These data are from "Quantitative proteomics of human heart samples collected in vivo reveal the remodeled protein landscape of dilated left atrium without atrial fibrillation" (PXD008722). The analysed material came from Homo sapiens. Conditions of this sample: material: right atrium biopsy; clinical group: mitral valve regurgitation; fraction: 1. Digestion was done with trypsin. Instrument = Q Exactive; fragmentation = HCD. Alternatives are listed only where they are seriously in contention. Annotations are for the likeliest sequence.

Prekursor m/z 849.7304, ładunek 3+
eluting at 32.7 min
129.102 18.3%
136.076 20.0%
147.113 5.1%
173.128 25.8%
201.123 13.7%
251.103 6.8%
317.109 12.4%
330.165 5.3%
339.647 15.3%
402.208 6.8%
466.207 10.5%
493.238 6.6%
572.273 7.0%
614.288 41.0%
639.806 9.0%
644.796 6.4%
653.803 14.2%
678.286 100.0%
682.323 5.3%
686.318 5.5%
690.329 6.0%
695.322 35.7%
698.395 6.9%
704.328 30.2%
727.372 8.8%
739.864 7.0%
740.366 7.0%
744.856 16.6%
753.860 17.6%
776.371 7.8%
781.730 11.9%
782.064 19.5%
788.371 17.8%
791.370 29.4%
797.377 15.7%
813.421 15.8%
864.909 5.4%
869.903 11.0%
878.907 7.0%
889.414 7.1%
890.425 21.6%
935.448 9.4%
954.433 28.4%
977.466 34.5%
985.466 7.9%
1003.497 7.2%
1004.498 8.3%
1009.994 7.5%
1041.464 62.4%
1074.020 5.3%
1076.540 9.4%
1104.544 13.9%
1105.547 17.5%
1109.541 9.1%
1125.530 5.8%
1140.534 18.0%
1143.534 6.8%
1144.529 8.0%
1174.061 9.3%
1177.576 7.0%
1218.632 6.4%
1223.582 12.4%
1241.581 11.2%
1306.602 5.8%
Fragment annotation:
ion	m/z
y4	466.207
y6 +PD	678.286
y6++	339.647
y7 +L	791.370
y8 +Y	954.433
y9 +S	1041.464
y10 +V	1140.534
y11 +T	1241.581
b6	698.395
b7 +N(deam)	813.421
b9 +GD	985.466
b9++	493.238
b11 +GT	1143.534
b11++	572.273
b12 +Y	1306.602
b12++	653.803
b13++ +T	704.328
b14++ +V	753.860
b15++ +S	797.377
b16++ +Y	878.907
b17++ +L	935.448
y4-CH4SO	402.208
y6-CH4SO	614.288
y7-CH4SO	727.372
y9-CH4SO	977.466
y10-CH4SO	1076.540
y11-CH4SO	1177.576
b11-H2O	1125.530
b12-H2O++	644.796
b13-H2O++	695.322
b14-H2O++	744.856
b15-H2O++	788.371
b16-H2O++	869.903
int(TV-CO)	173.128
int(TV)	201.123
int(SY)	251.103
imm. Y	136.076
b11 isotope	1144.529
Suggested sequence: KANIRDN(deam)GDGTYTVSYLPDM(ox)SGR (0.95)
Molecular formula: C106H167N31O40S
Error: -0.5 ppm
Share of listed intensity explained: 74%
Backbone bonds with an ion: 11 of 22
Source protein: Filamin-C (FLNC, Q14315)
Protein positions: 1587-1609
Taxon: Homo sapiens